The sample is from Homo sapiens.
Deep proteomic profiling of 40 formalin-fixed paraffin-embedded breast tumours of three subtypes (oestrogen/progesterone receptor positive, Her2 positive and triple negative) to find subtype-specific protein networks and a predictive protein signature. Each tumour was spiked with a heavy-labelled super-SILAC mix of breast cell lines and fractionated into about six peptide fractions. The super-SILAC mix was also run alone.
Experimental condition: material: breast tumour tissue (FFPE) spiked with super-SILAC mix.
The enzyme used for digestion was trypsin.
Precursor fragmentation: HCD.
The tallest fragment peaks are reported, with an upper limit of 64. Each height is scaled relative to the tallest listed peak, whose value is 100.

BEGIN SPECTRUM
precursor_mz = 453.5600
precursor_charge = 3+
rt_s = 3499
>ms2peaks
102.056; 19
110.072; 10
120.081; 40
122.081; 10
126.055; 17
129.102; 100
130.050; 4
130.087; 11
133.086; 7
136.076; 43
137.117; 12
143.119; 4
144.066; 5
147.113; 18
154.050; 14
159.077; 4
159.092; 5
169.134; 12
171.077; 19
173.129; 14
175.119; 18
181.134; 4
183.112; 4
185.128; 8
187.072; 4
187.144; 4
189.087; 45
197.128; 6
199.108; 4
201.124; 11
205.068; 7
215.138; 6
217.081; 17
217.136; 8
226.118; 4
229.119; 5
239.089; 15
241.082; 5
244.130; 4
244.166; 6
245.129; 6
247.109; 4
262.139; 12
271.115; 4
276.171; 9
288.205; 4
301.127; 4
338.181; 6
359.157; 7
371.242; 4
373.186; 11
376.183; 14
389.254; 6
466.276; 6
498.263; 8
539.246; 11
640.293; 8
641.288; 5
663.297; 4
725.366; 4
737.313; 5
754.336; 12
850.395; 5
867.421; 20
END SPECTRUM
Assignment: SEFKLNTYNDK (confidence 99%)
Molecular formula: C60H91N15O21
Explained intensity: 55%
Backbone bonds with an ion: 9 of 10
Source protein: Collagen alpha-1(XII) chain (COL12A1, Q99715)
Residues: 2374-2384
Protein's organism: Homo sapiens
Fragment ions: [(102.056, "imm E"), (120.081, "imm F"), (129.102, "y1-H2O"), (130.087, "y1-NH3"), (136.076, "imm Y"), (147.113, "y1"), (189.087, "a2"), (217.081, "b2"), (244.130, "y2-H2O"), (262.139, "y2"), (359.157, "y3-NH3"), (376.183, "y3"), (389.254, "internal FKL"), (498.263, "y8++"), (539.246, "y4"), (640.293, "y5"), (737.313, "y6-NH3"), (754.336, "y6"), (850.395, "y7-NH3"), (867.421, "y7")]